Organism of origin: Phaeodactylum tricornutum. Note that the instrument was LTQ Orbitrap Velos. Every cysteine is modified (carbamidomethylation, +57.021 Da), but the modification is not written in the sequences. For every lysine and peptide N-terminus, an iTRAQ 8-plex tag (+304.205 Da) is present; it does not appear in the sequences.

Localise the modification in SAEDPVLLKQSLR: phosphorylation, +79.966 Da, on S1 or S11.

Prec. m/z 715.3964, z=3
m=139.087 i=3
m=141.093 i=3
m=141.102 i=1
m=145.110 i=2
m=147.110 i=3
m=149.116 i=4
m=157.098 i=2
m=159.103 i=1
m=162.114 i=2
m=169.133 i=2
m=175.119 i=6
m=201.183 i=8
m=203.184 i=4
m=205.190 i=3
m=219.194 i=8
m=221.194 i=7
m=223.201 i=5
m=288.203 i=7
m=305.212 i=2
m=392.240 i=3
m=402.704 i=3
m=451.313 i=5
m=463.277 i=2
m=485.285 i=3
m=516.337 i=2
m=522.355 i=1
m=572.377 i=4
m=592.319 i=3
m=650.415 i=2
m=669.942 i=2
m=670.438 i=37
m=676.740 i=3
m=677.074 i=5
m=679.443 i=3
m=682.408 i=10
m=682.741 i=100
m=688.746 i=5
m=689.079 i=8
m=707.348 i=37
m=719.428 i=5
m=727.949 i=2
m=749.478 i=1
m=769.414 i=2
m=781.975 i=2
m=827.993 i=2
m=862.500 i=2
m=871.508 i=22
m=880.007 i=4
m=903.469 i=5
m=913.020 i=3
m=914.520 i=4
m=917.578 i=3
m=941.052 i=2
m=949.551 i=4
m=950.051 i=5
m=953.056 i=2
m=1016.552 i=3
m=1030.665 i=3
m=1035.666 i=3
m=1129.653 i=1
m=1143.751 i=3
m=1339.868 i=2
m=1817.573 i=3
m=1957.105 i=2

The site is S11, and the peptide is written SAEDPVLLKQS(ph)LR. b4 at 707.348, y9++ at 719.428 and b6 at 903.469 can be explained by S11 but not by S1.

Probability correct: 0.99
Matched peaks: [(175.119, "y1"), (288.203, "y2"), (305.212, "whole tag"), (392.240, "b1"), (463.277, "b2"), (485.285, "y4-H3PO4"), (572.377, "y7-H3PO4++"), (592.319, "b3"), (670.438, "y9-H3PO4++"), (682.741, "prec-H3PO4+++"), (707.348, "b4"), (719.428, "y9++"), (727.949, "y10-H3PO4++"), (827.993, "y12-H3PO4++"), (880.007, "b11-H3PO4++"), (903.469, "b6"), (917.578, "y5-H3PO4"), (1016.552, "b7"), (1030.665, "y6-H3PO4"), (1129.653, "b8"), (1143.751, "y7-H3PO4"), (1339.868, "y9-H3PO4")]